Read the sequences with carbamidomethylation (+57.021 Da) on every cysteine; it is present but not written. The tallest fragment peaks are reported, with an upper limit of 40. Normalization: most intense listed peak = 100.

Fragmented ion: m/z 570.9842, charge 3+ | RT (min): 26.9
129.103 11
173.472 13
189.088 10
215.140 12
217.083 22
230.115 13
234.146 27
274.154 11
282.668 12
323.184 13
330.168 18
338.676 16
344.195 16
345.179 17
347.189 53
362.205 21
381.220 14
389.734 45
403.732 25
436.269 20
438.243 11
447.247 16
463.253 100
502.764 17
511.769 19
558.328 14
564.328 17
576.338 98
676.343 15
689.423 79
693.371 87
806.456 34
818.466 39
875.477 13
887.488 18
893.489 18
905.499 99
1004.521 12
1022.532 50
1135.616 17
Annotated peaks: 234.146: y2 | 362.205: y3 | 463.253: y4 | 576.338: y5 | 689.423: y6 | 818.466: y7 | 905.499: y8 | 323.184: b3 | 436.269: b4 | 564.328: b5 | 282.668: b5^2+ | 693.371: b6 | 347.189: b6^2+ | 806.456: b7 | 403.732: b7^2+ | 893.489: b8 | 447.247: b8^2+ | 1022.532: b9 | 511.769: b9^2+ | 1135.616: b10 | 129.103: y1-H2O | 344.195: y3-H2O | 345.179: y3-NH3 | 558.328: y5-H2O | 887.488: y8-H2O | 274.154: b5-NH3^2+ | 676.343: b6-NH3 | 338.676: b6-NH3^2+ | 875.477: b8-H2O | 438.243: b8-H2O^2+ | 1004.521: b9-H2O | 502.764: b9-H2O^2+ | 189.088: internal SE-CO | 215.140: internal LT | 217.083: internal SE | 230.115: internal TQ | 330.168: internal EIS
Suggested sequence: KGHIQEISELLTQSK
Assignment confidence: confident
PTMs: none; Formula: C74H127N21O25; Theoretical neutral mass: 1709.9312 Da; Precursor error: -0.2 ppm; Share of listed intensity explained: 94%; Cleavages seen: 11 of 14

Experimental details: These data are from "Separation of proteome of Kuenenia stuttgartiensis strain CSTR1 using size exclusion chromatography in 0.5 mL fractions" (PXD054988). Organism(s): Candidatus Kuenenia stuttgartensis. The sample was digested using trypsin. The spectra come from Orbitrap Fusion, and fragmentation was by HCD.